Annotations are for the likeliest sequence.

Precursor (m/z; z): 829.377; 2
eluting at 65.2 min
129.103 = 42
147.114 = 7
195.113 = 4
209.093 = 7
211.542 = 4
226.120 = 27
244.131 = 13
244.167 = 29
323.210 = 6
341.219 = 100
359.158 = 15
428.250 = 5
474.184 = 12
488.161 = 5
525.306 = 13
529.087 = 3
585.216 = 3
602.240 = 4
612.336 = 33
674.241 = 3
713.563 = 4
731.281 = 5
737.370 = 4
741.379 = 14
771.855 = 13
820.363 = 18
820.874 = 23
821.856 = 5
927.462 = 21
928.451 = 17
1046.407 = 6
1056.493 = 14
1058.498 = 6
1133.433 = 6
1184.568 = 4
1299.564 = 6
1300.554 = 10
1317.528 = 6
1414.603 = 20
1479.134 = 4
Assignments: 147.11 -> y1, 244.17 -> y2, 341.22 -> y3, 428.25 -> y4, 525.31 -> y5, 612.34 -> y6, 741.38 -> y7, 927.46 -> y8, 1056.49 -> y9, 1184.57 -> y10, 1299.56 -> y11, 771.86 -> y13²⁺, 244.13 -> b2, 359.16 -> b3, 474.18 -> b4, 602.24 -> b5, 731.28 -> b6, 1046.41 -> b8, 1133.43 -> b9, 1317.53 -> b11, 1414.60 -> b12, 129.10 -> y1-H2O, 323.21 -> y3-H2O, 226.12 -> b2-H2O, 585.22 -> b5-NH3, 820.36 -> precursor-H2O²⁺, 195.11 -> int. PP, 488.16 -> int. DDQE
Candidate peptides:
1. DKDDQEWESPSPPK | firm, 99%
Molecular formula: C71H104N18O28
Theoretical neutral mass: 1656.7267 Da
Explained intensity: 84%
Backbone bonds with an ion: 13 of 13
Taxon: Homo sapiens

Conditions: This one is from Homo sapiens. Conditions of this sample: method: Q Exactive, LC-MS/MS. For digestion, trypsin was used. Dissociation method: HCD.